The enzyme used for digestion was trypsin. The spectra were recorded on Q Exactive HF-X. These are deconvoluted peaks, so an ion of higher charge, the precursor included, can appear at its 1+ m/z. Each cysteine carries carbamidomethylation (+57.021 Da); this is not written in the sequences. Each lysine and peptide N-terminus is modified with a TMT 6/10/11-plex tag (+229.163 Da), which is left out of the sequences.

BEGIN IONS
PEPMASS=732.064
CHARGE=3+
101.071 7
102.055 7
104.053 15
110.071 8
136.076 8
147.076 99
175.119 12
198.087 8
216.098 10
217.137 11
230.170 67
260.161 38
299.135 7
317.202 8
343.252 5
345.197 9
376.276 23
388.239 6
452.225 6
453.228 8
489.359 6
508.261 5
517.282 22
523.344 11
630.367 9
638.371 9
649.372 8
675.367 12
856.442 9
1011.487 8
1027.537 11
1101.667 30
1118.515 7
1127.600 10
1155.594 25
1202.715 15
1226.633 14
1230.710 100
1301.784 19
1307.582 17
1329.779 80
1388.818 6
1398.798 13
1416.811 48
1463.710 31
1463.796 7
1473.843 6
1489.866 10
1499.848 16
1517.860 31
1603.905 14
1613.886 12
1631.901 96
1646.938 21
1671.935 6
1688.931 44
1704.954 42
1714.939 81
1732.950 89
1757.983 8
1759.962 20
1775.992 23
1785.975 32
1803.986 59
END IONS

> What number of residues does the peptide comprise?
16 residues.

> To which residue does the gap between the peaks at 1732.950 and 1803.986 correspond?
Gap of 71.036 observed, consistent with residue mass 71.037 for alanine (A).

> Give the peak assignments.
147.076 -> y1 +Q, 260.161 -> y2 +I, 317.202 -> b1 +S, 388.239 -> b2 +A, 517.282 -> b3 +E, 630.367 -> b4 +L, 1101.667 -> b6 +NK, 1230.710 -> b7 +E, 1329.779 -> b8 +V, 1416.811 -> b9 +S, 1517.860 -> b10 +T, 1631.901 -> b11 +N, 1732.950 -> b12 +T, 1803.986 -> b13 +A, 1398.798 -> b9-H2O, 1499.848 -> b10-H2O, 1613.886 -> b11-H2O, 1714.939 -> b12-H2O, 1785.975 -> b13-H2O, 1202.715 -> a7, 1301.784 -> a8, 1388.818 -> a9, 1489.866 -> a10, 1603.905 -> a11, 1704.954 -> a12, 1775.992 -> a13, 198.087 -> internal TN-H2O, 216.098 -> internal TN, 101.071 -> imm. Q, 102.055 -> imm. E, 104.053 -> imm. M, 230.170 -> cleaved tag

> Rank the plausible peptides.
SAELNKEVSTNTAMIQ
ID confidence: 0.99

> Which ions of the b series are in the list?
b1, b2, b3, b4, b6, b7, b8, b9, b10, b11, b12 and b13.